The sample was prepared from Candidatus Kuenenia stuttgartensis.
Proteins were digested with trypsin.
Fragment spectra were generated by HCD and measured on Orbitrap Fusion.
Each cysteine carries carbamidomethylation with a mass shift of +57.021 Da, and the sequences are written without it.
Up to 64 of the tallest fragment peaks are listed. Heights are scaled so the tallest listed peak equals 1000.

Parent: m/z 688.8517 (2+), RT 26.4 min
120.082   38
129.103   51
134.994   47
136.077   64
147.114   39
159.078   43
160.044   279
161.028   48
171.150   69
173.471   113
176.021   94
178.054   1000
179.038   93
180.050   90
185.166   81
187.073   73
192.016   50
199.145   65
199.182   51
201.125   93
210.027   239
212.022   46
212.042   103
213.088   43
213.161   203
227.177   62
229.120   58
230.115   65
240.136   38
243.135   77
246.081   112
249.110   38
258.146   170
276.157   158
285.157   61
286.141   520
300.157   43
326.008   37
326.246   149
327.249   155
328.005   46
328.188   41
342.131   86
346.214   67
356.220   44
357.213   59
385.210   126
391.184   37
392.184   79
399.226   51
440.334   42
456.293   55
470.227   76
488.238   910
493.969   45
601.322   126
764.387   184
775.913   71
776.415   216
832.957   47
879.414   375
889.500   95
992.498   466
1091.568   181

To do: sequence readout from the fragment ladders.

Neutral precursor mass: 1375.689 Da, from m/z 688.8517 at charge 2+.

y-ion ladder, read starting at the C-terminus, from H2O plus a proton (19.018):
y1 147.114: +128.096 = K
y2 276.157: +129.043 = E
y3 391.184: +115.027 = D
y4 488.238: +97.054 = P
y5 601.322: +113.084 = L/I
y6 764.387: +163.065 = Y
y7 879.414: +115.027 = D
y8 992.498: +113.084 = L/I
y9 1091.568: +99.070 = V
Remaining mass between the last y ion and MH+: 285.13 = maybe E + R, or V + W; order not shown

b series (read from the N-terminus; start 1.007, a proton):
b(n) 187.073: +186.066 = maybe W, or A + D, or E + G; order not shown
b(n) 286.141: +99.068 = V
b(n) 385.210: +99.069 = V

Together the steps give [186.066 Da]VVLDYLPDEK, with each open stretch written as its mass. Mass does not tell L from I, so L stands for either.

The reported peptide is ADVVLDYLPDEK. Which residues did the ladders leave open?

AD accounts for the 186.066 gap (calc. 186.064).
The peptide's calculated mass is 1375.687 Da.

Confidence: 99%
Fragment annotation: 147.114 [y1]; 276.157 [y2]; 391.184 [y3]; 488.238 [y4]; 601.322 [y5]; 764.387 [y6]; 879.414 [y7]; 992.498 [y8]; 1091.568 [y9]; 187.073 [b2]; 286.141 [b3]; 385.210 [b4]; 129.103 [y1-H2O]; 470.227 [y4-H2O]; 159.078 [a2]; 258.146 [a3]; 357.213 [a4]; 171.150 [internal VV-CO]; 185.166 [internal VL-CO]; 199.145 [internal VV]; 201.125 [internal LD-CO]; 213.088 [internal PD]; 213.161 [internal VL]; 229.120 [internal LD]; 328.188 [internal VLD]; 342.131 [internal PDE]; 392.184 [internal LDY]; 136.077 [imm(Y)]